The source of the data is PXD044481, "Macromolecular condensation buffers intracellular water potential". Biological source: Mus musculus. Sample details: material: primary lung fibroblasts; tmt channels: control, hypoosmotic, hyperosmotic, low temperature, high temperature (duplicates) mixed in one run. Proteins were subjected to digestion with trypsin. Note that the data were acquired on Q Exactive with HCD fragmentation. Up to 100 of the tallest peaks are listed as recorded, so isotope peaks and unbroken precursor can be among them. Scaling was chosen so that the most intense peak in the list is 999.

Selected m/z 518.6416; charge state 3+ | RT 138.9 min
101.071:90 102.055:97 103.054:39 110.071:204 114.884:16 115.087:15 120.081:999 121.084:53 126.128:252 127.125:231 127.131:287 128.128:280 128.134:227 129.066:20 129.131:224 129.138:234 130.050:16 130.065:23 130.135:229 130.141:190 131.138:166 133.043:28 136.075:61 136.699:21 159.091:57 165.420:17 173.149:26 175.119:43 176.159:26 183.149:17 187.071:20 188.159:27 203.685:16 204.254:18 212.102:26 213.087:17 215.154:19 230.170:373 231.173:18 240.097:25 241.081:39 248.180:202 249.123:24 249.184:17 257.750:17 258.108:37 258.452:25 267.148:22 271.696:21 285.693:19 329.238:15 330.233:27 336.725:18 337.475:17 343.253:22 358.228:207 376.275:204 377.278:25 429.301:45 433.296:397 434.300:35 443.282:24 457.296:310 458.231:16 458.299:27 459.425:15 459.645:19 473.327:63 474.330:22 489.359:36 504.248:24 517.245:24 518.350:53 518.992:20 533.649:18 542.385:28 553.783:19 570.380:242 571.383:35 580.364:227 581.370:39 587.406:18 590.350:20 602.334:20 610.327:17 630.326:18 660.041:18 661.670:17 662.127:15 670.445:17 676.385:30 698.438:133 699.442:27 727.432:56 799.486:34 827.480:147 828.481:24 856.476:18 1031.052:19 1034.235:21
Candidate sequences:
1) [+229.1629]-QVIQEFFGK[+229.1629] - 99%
Elemental formula: C68[13C]8H118N14[15N]2O18
Calculated mass: 1552.9019 Da
Explained intensity: 78%
Bond coverage: 8 of 8
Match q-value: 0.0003
From protein: Heat shock 70 kDa protein 13 (Hspa13, Q8BM72)
Position in protein: 416-424
Protein's organism: Mus musculus
Peak identities:
376.275  y1 +K[+229.1629]
433.296  y2 +G
580.364  y3 +F
727.432  y4 +F
856.476  y5 +E
358.228  b1 +[+229.1629]-Q
457.296  b2 +V
570.380  b3 +I
698.438  b4 +Q
827.480  b5 +E
330.233  a1
429.301  a2
542.385  a3
670.445  a4
799.486  a5
240.097  internal-QE-H2O
258.108  internal-QE
101.071  imm(Q)
102.055  imm(E)
120.081  imm(F)
230.170  cleaved tag
126.128  reporter
127.125  reporter
127.131  reporter
128.128  reporter
128.134  reporter
129.131  reporter
129.138  reporter
130.135  reporter
130.141  reporter
131.138  reporter
121.084  imm(F) 13C
231.173  cleaved tag 13C
377.278  y1 13C
434.300  y2 13C
458.299  b2 13C
571.383  b3 13C
581.370  y3 13C
699.442  b4 13C
828.481  b5 13C